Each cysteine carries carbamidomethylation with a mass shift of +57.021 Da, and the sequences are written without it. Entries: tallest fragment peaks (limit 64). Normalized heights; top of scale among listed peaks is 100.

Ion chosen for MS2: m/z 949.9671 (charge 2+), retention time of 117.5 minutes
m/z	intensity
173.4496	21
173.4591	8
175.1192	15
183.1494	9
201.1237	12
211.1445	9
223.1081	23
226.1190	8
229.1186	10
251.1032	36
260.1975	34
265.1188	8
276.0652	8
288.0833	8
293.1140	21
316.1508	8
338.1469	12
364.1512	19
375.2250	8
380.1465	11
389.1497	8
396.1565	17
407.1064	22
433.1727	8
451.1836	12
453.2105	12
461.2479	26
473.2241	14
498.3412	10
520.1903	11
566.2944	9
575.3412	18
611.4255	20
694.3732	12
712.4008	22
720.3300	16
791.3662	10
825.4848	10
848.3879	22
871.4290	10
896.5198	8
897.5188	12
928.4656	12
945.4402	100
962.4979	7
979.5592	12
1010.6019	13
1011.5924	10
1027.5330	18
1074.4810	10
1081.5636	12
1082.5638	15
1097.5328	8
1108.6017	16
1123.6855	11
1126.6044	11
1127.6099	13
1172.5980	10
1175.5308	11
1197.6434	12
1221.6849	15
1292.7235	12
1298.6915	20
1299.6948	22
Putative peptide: YSYEALEM(+15.99)ALHSLDIK - 99%
Modified residues: oxidation on M8 | Chemical formula: C85H131N19O28S | Theoretical neutral mass: 1897.9132 Da | Explained intensity: 25% | Cleavages seen: 8 of 15 | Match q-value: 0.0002 | Species: Fusobacterium nucleatum | Order not shown by the fragments: Y1-S2, Y3-L6, E7-M8, S12-L13, I15-K16
Peak annotations: a2 (223.11), b2 (251.10), y2 (260.20), y3 (375.23), b3-H2O (396.16), y5 (575.34), y6 (712.40), y7 (825.48), y8 (896.52), y9-CH4SO (979.56), y10-CH4SO (1108.60), y10 (1172.60), y11-CH4SO (1221.68), y12-CH4SO (1292.72)

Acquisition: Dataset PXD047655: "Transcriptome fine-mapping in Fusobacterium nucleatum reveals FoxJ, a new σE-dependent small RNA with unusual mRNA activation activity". The sample was prepared from Fusobacterium nucleatum subsp. nucleatum ATCC 23726. Conditions of this sample: strain: ATCC 23726; material: cells; genome: NZ_CP028109.1. Enzyme: trypsin. The mass spectrometer used was Orbitrap Fusion, with HCD as the fragmentation method.